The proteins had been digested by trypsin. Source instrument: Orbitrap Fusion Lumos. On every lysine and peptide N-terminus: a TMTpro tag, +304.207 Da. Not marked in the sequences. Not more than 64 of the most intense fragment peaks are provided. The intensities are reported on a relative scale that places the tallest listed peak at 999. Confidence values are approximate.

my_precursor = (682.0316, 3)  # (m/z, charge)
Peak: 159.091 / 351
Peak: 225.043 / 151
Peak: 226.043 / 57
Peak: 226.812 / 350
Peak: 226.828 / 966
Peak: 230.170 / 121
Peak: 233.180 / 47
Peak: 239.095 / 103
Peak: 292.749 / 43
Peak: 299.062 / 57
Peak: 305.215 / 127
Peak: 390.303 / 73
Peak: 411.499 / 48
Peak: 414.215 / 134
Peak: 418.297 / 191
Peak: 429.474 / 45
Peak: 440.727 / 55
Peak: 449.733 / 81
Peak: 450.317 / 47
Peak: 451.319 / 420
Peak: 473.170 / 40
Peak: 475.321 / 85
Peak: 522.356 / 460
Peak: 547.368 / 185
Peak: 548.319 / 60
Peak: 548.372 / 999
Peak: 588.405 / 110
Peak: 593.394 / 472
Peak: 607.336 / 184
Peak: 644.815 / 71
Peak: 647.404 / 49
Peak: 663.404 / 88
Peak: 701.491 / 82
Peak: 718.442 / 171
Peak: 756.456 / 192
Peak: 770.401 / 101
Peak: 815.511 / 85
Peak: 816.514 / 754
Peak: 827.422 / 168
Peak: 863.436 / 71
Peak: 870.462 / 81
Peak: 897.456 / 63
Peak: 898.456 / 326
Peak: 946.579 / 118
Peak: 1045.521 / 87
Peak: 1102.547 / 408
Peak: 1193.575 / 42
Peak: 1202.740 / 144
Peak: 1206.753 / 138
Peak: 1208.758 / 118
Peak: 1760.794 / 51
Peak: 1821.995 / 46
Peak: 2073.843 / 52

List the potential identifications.
1. TSNYGAFGWYAAK (prob. 99%)

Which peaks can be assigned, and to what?
451.319: y1
522.356: y2
593.394: y3
756.456: y4
607.336: b3
770.401: b4
827.422: b5
898.456: b6
1045.521: b7
1102.547: b8
870.462: a6
159.091: immonium W
305.215: intact tag

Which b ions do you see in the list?
b3, b4, b5, b6, b7 and b8.